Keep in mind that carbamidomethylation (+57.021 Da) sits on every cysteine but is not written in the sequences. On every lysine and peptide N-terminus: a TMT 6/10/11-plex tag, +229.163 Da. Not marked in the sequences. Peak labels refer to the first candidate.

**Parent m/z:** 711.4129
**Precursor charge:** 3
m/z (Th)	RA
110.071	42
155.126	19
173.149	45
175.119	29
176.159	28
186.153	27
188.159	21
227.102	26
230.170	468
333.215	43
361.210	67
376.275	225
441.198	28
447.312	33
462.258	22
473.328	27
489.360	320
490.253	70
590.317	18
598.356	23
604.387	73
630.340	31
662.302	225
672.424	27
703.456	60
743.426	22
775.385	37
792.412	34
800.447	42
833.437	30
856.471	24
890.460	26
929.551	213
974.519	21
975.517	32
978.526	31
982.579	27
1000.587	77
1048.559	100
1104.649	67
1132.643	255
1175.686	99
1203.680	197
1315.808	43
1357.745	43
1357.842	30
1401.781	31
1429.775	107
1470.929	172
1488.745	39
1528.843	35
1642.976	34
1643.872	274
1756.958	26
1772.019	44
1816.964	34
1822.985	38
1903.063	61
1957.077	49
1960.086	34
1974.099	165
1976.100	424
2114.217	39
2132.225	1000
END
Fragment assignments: 376.275 y1 +K, 489.360 y2 +I, 604.387 y3 +D, 703.456 y4 +V, 929.551 y6 +PE, 1000.587 y7 +A, 1357.842 y8 +K, 1470.929 y9 +L, 1642.976 y11 +GD, 1772.019 y12 +E, 361.210 b1 +M, 490.253 b2 +E, 662.302 b4 +GD, 775.385 b5 +L, 1132.643 b6 +K, 1203.680 b7 +A, 1429.775 b9 +PE, 1528.843 b10 +V, 1643.872 b11 +D, 1756.958 b12 +I, 982.579 y7-H2O, 333.215 a1, 462.258 a2, 1104.649 a6, 1175.686 a7, 1401.781 a9, 2132.225 p, 227.102 internal-PE, 441.198 internal-PEVD, 230.170 intact tag
Potential peptides: {"MEGDLKAPEVDIK": 0.99}
PTMs: only the fixed ones
Precursor error: +0.1 ppm
Share of listed intensity explained: 72%
Taxon: Homo sapiens
Observed mass: 2131.217 Da
Order not shown by the fragments: G3-D4, P8-E9

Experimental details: The sample was obtained from Homo sapiens. Sample conditions: material: esophageal biopsy; multiplexed: Barrett's esophagus, paired adjacent normal and non-Barrett's control biopsies. The peptides result from digestion with trypsin. Analysis was carried out on Q Exactive HF-X. Where isotope peaks gave a fragment's charge, it was converted to its singly charged m/z.